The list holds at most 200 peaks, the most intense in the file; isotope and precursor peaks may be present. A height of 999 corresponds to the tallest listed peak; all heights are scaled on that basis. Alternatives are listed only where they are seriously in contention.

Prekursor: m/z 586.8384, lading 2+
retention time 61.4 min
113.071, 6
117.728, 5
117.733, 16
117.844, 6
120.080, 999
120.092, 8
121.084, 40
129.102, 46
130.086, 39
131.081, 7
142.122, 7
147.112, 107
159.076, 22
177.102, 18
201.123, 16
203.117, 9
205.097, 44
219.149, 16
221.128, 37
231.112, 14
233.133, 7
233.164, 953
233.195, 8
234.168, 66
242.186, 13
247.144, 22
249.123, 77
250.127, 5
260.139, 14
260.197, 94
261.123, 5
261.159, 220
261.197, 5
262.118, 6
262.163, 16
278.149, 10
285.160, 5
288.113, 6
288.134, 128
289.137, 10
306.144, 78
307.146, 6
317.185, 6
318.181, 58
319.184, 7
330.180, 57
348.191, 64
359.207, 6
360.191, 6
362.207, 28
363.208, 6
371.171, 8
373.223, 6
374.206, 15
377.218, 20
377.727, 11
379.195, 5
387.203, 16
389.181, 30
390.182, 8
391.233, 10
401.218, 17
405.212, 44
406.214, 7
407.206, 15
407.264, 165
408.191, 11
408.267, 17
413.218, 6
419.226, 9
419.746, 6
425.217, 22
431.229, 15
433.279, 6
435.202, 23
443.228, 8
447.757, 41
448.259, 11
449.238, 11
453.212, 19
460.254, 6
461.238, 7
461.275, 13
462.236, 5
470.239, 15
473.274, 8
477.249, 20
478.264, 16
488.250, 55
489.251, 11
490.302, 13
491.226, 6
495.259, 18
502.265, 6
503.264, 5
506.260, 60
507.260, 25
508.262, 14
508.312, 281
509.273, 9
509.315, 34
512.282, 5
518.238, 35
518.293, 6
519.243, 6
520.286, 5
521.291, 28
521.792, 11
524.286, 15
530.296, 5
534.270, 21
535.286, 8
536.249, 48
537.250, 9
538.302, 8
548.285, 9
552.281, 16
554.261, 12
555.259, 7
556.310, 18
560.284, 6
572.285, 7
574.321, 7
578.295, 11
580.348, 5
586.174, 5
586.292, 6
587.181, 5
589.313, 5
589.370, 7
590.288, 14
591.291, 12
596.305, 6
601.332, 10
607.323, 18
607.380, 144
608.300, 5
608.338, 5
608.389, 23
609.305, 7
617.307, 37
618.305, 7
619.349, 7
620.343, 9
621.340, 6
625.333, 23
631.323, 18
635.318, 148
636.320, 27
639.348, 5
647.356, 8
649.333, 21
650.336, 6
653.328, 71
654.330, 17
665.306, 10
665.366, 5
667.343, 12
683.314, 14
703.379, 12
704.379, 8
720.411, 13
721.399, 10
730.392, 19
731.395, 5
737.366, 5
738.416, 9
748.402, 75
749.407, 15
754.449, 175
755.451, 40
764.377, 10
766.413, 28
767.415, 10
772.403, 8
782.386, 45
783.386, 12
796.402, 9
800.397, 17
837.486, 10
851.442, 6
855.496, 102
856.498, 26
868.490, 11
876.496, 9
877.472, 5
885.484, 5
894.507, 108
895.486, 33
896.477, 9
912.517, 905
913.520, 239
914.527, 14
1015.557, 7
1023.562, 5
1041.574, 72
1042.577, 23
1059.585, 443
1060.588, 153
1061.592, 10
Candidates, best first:
1) IFGTFVTFLK | near certain
Modified residues: none
Elemental formula: C60H89N11O13
Calculated mass: 1171.6641 Da
Matched intensity: 80%
Cleavages seen: 9 of 9
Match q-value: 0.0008
Residues whose order the peaks leave open: none
Assignments:
* 120.080 = imm. F
* 121.084 = imm. F+i
* 129.102 = y1-H2O
* 130.086 = y1-NH3
* 131.081 = internal GT-CO
* 147.112 = y1
* 159.076 = internal GT
* 177.102 = internal FG-CO
* 201.123 = internal VT
* 205.097 = internal FG
* 219.149 = internal FV-CO
* 221.128 = internal TF-CO
* 231.112 = internal TF-H2O
* 233.164 = a2
* 234.168 = a2+i
* 242.186 = y2-H2O
* 247.144 = internal FV
* 249.123 = internal TF
* 250.127 = internal TF+i
* 260.197 = y2
* 261.159 = b2
* 262.163 = b2+i
* 288.134 = internal FGT-H2O
* 289.137 = internal FGT-H2O+i
* 306.144 = internal FGT
* 307.146 = internal FGT+i
* 318.181 = b3
* 319.184 = b3+i
* 330.180 = internal TFV-H2O
* 348.191 = internal TFV
* 362.207 = internal TFL
* 363.208 = internal TFL+i
* 377.727 = y6^2
* 391.233 = a4
* 401.218 = b4-H2O
* 405.212 = internal GTFV
* 406.214 = internal GTFV+i
* 407.264 = y3
* 408.267 = y3+i
* 419.226 = b4
* 447.757 = y8-H2O^2
* 448.259 = y8-H2O^2+i
* 449.238 = internal TFVT
* 453.212 = internal FGTF
* 461.275 = internal VTFL
* 490.302 = y4-H2O
* 495.259 = internal FVTF
* 508.312 = y4
* 509.315 = y4+i
* 521.291 = y9-H2O^2
* 521.792 = y9-H2O^2+i
* 530.296 = y9^2
* 548.285 = b5-H2O
* 589.370 = y5-H2O
* 607.380 = y5
* 608.389 = y5+i
* 647.356 = b6-H2O
* 665.366 = b6
* 738.416 = a7
* 748.402 = b7-H2O
* 749.407 = b7-H2O+i
* 754.449 = y6
* 755.451 = y6+i
* 766.413 = b7
* 767.415 = b7+i
* 837.486 = y7-H2O
* 855.496 = y7
* 856.498 = y7+i
* 894.507 = y8-H2O
* 912.517 = y8
* 913.520 = y8+i
* 914.527 = y8+2i
* 1041.574 = y9-H2O
* 1042.577 = y9-H2O+i
* 1059.585 = y9
* 1060.588 = y9+i
* 1061.592 = y9+2i

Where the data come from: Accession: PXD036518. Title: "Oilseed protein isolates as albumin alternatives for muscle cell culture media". The study tests bulk oilseed protein isolates from rapeseed, cottonseed and soybean as cheap replacements for recombinant albumin in serum-free media for bovine muscle stem cells. The isolates were characterized by shotgun proteomics to relate their protein composition to their function in culture. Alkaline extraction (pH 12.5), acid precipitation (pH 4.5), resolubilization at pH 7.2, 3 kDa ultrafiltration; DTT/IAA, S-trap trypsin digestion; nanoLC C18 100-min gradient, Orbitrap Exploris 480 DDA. Recorded for this sample: organism: Brassica napus; material: rapeseed protein isolate; extract: alkaline extraction, acid precipitation, soluble at pH 7.2, ultrafiltration 3 kDa. Protein cleavage by trypsin. For these measurements the instrument was Orbitrap Exploris 480 and fragmentation was done by HCD.